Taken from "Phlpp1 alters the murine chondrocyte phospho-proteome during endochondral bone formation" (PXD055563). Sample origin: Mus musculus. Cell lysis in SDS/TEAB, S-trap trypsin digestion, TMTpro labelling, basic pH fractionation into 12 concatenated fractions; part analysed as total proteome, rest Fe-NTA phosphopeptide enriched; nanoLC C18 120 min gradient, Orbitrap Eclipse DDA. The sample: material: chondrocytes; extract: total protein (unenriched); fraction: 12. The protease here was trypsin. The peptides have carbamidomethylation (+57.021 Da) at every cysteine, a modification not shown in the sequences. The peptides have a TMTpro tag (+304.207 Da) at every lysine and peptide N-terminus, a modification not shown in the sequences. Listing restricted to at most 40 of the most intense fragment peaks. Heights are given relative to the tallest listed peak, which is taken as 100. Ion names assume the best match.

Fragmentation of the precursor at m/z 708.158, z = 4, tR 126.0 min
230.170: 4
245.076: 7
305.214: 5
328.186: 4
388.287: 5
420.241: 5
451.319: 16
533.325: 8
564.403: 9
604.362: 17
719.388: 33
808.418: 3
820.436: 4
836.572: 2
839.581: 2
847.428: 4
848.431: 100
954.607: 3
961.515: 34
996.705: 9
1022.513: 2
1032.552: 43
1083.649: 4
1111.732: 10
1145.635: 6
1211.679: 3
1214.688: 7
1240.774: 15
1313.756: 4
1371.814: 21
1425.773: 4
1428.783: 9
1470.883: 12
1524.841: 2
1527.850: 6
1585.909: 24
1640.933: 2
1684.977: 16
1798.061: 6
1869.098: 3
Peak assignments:
451.319  y1 +K
564.403  y2 +L
996.705  y3 +K
1111.732  y4 +D
1240.774  y5 +E
1371.814  y6 +M
1470.883  y7 +V
1585.909  y8 +D
1684.977  y9 +V
1798.061  y10 +L
1869.098  y11 +A
420.241  b1 +D
533.325  b2 +L
604.362  b3 +A
719.388  b4 +D
848.431  b5 +E
961.515  b6 +L
1032.552  b7 +A
1145.635  b8 +L
820.436  a5
245.076  internal-DE
328.186  internal-LVD
808.418  internal-MEDK
305.214  tag ion
Ranking:
  DLADELALVDVMEDKLK, near certain, 99%
Modified residues: only the fixed ones
Formula: C107[13C]21H216N22[15N]6O39S
Monoisotopic mass: 2828.6027 Da
Bonds covered: 16 of 16
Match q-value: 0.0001
Observed mass: 2828.603 Da
Residues whose order the peaks leave open: none